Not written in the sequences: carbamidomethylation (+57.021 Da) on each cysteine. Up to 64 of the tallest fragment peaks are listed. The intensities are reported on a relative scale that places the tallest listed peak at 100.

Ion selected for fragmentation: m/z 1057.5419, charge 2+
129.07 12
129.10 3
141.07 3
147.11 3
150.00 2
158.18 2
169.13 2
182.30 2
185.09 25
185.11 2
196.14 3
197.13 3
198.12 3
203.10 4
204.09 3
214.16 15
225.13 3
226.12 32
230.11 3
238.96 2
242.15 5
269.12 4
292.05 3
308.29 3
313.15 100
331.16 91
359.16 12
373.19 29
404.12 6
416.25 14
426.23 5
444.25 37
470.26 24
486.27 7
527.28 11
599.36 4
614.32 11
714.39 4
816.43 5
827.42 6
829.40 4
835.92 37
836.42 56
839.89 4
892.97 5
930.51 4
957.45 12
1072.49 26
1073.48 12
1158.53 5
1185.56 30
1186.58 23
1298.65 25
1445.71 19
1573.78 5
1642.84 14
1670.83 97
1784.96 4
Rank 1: TTQIPQFILDDSLN[+0.9840]GPPEK
Probability correct: 99%
Modifications: deamidation on N14
Elemental formula: C94H148N22O33
Monoisotopic mass: 2113.0579 Da
Precursor mass error: +5.4 ppm
Explained intensity: 82%
Cleavages seen: 12 of 18
Protein match: Putative ATP-dependent RNA helicase DHX57 (DHX57, Q6P158)
Location: 574-592
Protein's organism: Homo sapiens
Measured neutral mass: 2113.069 Da
What each peak is: {"y_1-H2O": 129.10, "y_1": 147.11, "b_2-H2O": 185.09, "PQ-CO internal": 198.12, "b_2": 203.10, "QI-CO internal": 214.16, "PQ internal": 226.12, "TQ internal": 230.11, "QI internal": 242.15, "b_3-H2O": 313.15, "b_3": 331.16, "PQF internal": 373.19, "a_4": 416.25, "b_4-H2O": 426.23, "b_4": 444.25, "y_4": 470.26, "IPQF internal": 486.27, "y_5": 527.28, "PQFIL internal": 599.36, "b_7": 816.43, "y_15-NH3 2+": 827.42, "y_15 2+": 835.92, "y_15 2+ isotope": 836.42, "y_9": 957.45, "y_10": 1072.49, "y_11": 1185.56, "y_12": 1298.65, "y_13": 1445.71, "y_14": 1573.78, "y_15": 1670.83}

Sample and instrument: The origin of the sample is Homo sapiens. Proteolytic enzyme: trypsin. Fragmentation by HCD.